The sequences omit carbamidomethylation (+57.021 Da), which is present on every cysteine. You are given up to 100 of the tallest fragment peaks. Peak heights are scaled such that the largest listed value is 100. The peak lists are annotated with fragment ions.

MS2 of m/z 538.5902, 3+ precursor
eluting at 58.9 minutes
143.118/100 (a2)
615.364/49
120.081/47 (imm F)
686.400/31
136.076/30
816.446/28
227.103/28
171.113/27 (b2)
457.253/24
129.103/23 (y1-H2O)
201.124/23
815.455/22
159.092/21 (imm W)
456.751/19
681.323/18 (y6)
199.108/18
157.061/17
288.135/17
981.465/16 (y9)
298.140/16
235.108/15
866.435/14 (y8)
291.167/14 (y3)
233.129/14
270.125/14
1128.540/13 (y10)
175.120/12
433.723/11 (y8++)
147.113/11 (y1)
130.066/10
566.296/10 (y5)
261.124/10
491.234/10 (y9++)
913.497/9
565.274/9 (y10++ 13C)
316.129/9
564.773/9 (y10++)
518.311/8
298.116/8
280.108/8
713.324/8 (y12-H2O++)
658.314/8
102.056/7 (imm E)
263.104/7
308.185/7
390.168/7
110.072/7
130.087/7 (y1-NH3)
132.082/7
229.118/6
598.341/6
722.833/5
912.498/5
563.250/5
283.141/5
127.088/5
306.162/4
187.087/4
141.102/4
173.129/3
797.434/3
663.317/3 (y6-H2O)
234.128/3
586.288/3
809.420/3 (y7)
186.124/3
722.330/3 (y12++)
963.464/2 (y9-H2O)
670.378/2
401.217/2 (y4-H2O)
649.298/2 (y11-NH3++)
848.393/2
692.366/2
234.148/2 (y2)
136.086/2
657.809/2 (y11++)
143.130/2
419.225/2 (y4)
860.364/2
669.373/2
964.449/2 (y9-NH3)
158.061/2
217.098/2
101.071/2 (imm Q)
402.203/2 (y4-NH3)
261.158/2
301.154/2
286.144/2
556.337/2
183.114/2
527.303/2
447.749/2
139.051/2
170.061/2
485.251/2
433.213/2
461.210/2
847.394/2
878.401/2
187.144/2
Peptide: AVEWFDGKDFQGSK (prob. 99%)
Chemical formula: C74H104N18O23
Error: -2.1 ppm
Intensity explained: 41%
Cleavages seen: 12 of 13
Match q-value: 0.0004
From protein: RNA-binding protein EWS (EWSR1, Q01844)
Observed mass: 1612.749 Da
Stretches of unproven order: A1-V2

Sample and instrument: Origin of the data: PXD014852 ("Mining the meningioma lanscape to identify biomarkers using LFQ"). Biological source: Homo sapiens. Recorded for this sample: material: brain tumor tissue; clinical group: meningioma. Cleaved with trypsin. Peptides were fragmented with HCD and the spectra were recorded on Q Exactive.